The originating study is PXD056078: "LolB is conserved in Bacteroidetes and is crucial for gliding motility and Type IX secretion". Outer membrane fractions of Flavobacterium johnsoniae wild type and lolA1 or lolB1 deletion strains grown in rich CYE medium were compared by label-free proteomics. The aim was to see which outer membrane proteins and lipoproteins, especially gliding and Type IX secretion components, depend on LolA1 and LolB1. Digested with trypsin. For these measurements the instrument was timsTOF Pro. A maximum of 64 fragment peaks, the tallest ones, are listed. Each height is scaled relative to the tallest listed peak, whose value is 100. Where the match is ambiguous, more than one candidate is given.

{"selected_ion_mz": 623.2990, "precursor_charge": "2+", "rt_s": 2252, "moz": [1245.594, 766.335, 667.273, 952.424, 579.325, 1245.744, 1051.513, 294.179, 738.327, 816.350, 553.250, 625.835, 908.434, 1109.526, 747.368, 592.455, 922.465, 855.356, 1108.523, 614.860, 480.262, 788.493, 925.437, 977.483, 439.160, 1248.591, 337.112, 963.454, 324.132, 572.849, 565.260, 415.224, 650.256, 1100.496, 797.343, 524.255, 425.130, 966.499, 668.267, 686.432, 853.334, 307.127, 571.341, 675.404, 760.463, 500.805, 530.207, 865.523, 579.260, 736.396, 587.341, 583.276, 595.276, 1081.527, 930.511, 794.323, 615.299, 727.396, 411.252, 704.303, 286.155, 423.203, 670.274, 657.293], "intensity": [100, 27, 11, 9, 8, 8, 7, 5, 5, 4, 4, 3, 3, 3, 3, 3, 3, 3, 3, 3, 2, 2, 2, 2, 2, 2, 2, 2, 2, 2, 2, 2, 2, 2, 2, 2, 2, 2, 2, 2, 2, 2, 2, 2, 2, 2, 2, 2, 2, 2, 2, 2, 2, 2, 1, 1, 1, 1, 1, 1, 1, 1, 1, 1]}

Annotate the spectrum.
{"294.18": "y2 +FK", "480.26": "y3 +W", "579.33": "y4 +V", "922.47": "y7 +DLD", "1051.51": "y8 +E", "1108.52": "y9 +G", "324.13": "b3 +HGE", "439.16": "b4 +D", "667.27": "b6 +LD", "766.34": "b7 +V", "952.42": "b8 +W", "1245.59": "prec", "1109.53": "y9+i"}

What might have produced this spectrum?
HGEDLDVWFK - 0.99

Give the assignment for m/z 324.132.
The signal at m/z 324.132 corresponds to b3, namely the first 3 residues (HGE), charge 1+.

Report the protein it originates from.
Candidate beta-glycosyltransferase Glycosyltransferase family 2 (Fjoh_0343, A5FN38), residues 175 to 184.

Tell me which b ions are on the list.
b3, b4, b6, b7 and b8.